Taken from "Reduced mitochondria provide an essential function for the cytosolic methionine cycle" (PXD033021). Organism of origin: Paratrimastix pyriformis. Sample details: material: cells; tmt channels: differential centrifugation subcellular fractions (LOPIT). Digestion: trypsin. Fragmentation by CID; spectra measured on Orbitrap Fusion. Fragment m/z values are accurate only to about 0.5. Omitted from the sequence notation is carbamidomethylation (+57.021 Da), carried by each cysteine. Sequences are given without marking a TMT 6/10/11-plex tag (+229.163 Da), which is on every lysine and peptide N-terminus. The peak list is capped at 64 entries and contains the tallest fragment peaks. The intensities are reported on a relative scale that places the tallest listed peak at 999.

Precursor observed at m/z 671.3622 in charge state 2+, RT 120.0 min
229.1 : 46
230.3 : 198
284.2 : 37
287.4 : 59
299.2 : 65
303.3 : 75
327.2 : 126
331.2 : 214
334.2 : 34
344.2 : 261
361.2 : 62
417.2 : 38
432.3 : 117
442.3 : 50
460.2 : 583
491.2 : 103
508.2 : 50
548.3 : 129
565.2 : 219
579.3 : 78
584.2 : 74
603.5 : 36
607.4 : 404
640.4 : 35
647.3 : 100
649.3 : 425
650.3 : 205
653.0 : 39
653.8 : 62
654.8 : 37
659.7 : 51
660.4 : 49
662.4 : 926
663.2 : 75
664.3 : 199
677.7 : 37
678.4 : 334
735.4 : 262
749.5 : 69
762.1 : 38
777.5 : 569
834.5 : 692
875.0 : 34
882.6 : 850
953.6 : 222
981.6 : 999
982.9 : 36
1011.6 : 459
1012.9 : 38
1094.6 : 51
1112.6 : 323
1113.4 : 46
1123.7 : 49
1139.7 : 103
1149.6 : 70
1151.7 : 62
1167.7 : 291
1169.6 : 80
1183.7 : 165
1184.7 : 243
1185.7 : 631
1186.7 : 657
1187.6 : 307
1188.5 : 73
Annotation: 361.2 -> y2 +WR | 508.2 -> y3 +F | 565.2 -> y4 +G | 664.3 -> y5 +V | 735.4 -> y6 +A | 882.6 -> y7 +F | 1011.6 -> y8 +E | 331.2 -> b1 +T | 460.2 -> b2 +E | 607.4 -> b3 +F | 678.4 -> b4 +A | 777.5 -> b5 +V | 834.5 -> b6 +G | 981.6 -> b7 +F | 1167.7 -> b8 +W | 344.2 -> y2-NH3 | 491.2 -> y3-NH3 | 548.3 -> y4-NH3 | 647.3 -> y5-NH3 | 442.3 -> b2-H2O | 1149.6 -> b8-H2O | 303.3 -> a1 | 432.3 -> a2 | 579.3 -> a3 | 749.5 -> a5 | 953.6 -> a7 | 662.4 -> parent-H2O 2+
Hits:
1. TEFAVGFWR [99%]
Formula: C62[13C]4H93N14[15N]O15
Calculated mass: 1340.7080 Da
Precursor error: +1.4 ppm
Intensity explained: 64%
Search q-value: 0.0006
Protein's organism: Paratrimastix pyriformis
Precursor neutral mass: 1340.710 Da
Residues the ladder does not order: none